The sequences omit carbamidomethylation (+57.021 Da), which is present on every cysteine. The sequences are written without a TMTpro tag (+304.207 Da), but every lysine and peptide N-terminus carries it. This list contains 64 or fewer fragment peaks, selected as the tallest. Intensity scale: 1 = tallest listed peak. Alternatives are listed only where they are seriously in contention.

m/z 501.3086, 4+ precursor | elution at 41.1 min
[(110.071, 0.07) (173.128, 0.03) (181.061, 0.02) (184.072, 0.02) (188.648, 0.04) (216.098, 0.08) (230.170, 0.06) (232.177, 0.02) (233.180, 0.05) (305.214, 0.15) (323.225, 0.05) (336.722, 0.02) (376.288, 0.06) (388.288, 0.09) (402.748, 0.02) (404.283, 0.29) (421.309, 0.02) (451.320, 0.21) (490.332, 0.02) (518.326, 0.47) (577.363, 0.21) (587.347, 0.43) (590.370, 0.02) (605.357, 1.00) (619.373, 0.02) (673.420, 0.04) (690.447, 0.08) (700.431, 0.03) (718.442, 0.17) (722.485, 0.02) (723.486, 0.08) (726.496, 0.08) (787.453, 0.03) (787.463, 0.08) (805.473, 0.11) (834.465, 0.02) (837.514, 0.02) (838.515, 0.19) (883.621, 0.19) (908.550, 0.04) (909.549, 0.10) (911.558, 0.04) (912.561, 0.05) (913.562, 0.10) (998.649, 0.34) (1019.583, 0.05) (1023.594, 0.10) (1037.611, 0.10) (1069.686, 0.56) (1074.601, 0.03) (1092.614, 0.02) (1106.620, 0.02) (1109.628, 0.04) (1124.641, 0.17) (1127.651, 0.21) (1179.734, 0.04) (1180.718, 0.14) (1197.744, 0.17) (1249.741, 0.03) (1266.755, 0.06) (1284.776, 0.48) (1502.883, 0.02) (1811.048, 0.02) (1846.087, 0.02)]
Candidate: VNSLSQADKK, very high, 99%
Mass error: +0.6 ppm
From protein: Presequence protease, mitochondrial (Pitrm1, A0A0G2K6D5)
Location: 525-534
Measured neutral mass: 2001.205 Da
Order not fixed by the main ion series: none
Labelled peaks: 451.320 y1, 883.621 y2, 998.649 y3, 1069.686 y4, 1197.744 y5, 1284.776 y6, 404.283 b1, 518.326 b2, 605.357 b3, 718.442 b4, 805.473 b5, 1179.734 y5-H2O, 1180.718 y5-NH3, 590.370 y5-H2O^2+, 1266.755 y6-H2O, 587.347 b3-H2O, 700.431 b4-H2O, 787.463 b5-H2O, 376.288 a1, 490.332 a2, 577.363 a3, 690.447 a4, 216.098 int SQ, 619.373 int ADK, 305.214 whole tag

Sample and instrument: Origin (species): Rattus norvegicus. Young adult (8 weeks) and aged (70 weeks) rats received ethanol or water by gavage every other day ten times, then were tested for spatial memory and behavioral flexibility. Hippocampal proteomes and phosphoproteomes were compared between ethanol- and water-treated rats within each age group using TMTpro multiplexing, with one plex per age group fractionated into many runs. Sample conditions: material: hippocampus; time: aged (70 weeks old at start); tmt mix: ethanol gavage and water gavage rats; fraction: 12. Protease: trypsin. The data come from Q Exactive HF.